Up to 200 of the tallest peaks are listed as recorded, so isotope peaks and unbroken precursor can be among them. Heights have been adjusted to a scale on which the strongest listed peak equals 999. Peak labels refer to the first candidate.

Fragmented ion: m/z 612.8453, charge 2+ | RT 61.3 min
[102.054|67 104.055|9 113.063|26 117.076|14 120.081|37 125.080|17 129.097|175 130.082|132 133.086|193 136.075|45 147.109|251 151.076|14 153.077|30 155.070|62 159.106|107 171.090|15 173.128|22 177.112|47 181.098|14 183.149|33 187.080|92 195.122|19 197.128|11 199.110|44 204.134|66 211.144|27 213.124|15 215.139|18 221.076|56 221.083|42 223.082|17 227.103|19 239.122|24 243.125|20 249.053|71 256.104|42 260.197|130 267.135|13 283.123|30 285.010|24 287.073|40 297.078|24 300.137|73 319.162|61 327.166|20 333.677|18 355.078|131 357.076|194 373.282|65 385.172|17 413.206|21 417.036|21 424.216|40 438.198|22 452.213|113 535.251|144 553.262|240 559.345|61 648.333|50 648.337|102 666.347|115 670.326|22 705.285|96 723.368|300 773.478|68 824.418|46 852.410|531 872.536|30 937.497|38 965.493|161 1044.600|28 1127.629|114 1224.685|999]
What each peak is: no assignments
Interpretation: not identified
Precursor neutral mass: 1223.676 Da

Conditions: Species: Arabidopsis thaliana. The peptides come from proteins digested with trypsin. Measurements were performed with Orbitrap Exploris 480 as the instrument.